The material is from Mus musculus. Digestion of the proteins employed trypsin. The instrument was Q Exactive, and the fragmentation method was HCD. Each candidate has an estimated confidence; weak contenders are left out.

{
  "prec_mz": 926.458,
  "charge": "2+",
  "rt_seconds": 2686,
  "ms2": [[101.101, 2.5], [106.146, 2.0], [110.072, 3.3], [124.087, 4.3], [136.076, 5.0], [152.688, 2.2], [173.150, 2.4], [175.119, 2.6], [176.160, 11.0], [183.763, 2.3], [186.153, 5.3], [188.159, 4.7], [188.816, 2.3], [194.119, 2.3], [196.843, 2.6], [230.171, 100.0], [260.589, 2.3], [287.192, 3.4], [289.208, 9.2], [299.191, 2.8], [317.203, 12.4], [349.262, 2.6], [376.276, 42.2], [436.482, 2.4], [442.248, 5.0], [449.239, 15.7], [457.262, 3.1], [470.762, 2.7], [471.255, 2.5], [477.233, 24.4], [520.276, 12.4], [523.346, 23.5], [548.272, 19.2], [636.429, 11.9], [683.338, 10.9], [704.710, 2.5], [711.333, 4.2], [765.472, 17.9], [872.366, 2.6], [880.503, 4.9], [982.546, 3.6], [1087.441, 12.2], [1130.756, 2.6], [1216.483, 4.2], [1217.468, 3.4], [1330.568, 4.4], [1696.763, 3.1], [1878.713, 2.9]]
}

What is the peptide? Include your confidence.
(tmt)-SC(cam)AYC(cam)TDELFK(tmt)
Posterior probability: 99%
Other possibilities: nothing close

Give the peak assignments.
136.076: imm(Y)
230.171: tag ion
289.208: a1
317.203: b1
376.276: y1
449.239: a2
477.233: b2
520.276: a3
523.346: y2
548.272: b3
636.429: y3
683.338: a4
711.333: b4
765.472: y4
880.503: y5
1087.441: b7
1216.483: b8

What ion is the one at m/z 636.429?
m/z: 636.429 | Ion: y3 | Description: the last 3 residues (LFK), charge 1+

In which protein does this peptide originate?
Integrin beta-4 (Itgb4, A2A863), residues 48 to 58.

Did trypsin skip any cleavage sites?
It has none.

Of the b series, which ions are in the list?
b1, b2, b3, b4, b7 and b8.